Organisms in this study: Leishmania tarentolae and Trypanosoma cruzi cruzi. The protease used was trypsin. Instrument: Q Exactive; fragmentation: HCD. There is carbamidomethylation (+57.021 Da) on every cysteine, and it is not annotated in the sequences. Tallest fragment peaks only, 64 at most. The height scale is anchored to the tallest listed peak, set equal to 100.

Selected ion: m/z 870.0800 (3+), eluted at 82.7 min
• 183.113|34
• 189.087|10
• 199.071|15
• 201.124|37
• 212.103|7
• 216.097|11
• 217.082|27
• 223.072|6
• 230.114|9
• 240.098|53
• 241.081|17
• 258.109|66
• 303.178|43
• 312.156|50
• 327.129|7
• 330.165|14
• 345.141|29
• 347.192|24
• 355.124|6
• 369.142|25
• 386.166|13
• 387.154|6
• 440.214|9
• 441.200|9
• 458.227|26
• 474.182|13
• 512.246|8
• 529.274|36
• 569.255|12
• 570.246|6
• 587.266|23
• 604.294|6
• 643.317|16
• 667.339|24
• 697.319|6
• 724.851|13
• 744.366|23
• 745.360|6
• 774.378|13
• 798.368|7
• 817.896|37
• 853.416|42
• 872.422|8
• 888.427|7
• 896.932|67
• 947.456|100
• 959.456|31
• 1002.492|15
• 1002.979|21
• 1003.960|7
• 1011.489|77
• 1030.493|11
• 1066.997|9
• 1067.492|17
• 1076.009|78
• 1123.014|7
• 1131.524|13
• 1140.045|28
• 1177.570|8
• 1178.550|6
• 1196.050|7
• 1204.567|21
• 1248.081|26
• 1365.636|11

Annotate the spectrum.
303.178 y2 +QR
529.274 y4 +PE
643.317 y5 +N
744.366 y6 +T
872.422 y7 +Q
959.456 y8 +S
1030.493 y9 +A
1177.570 y10 +F
667.339 y11++ +R
724.851 y12++ +D
774.378 y13++ +V
817.896 y14++ +S
853.416 y15++ +A
896.932 y16++ +S
947.456 y17++ +T
1011.489 y18++ +Q
1076.009 y19++ +E
1140.045 y20++ +Q
1204.567 y21++ +E
1248.081 y22++ +S
201.124 b2 +LS
330.165 b3 +E
458.227 b4 +Q
587.266 b5 +E
512.246 y4-NH3
888.427 y16-NH3++
1002.492 y18-H2O++
1002.979 y18-NH3++
1066.997 y19-H2O++
1067.492 y19-NH3++
1131.524 y20-NH3++
1196.050 y21-NH3++
183.113 b2-H2O
312.156 b3-H2O
440.214 b4-H2O
441.200 b4-NH3
569.255 b5-H2O
570.246 b5-NH3
697.319 b6-H2O
798.368 b7-H2O
189.087 TS internal
199.071 SE-H2O internal
212.103 NP internal
216.097 SQ internal
217.082 SE internal
230.114 QT internal
240.098 EQ-H2O internal
258.109 EQ internal
327.129 SEQ-H2O internal
345.141 SEQ internal
369.142 EQE-H2O internal
386.166 QEQ internal
387.154 EQE internal
474.182 SEQE internal

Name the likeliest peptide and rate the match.
LSEQEQTSASVDRFASQTNPEQR
Assignment confidence: confident

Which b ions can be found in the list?
b2, b3, b4 and b5.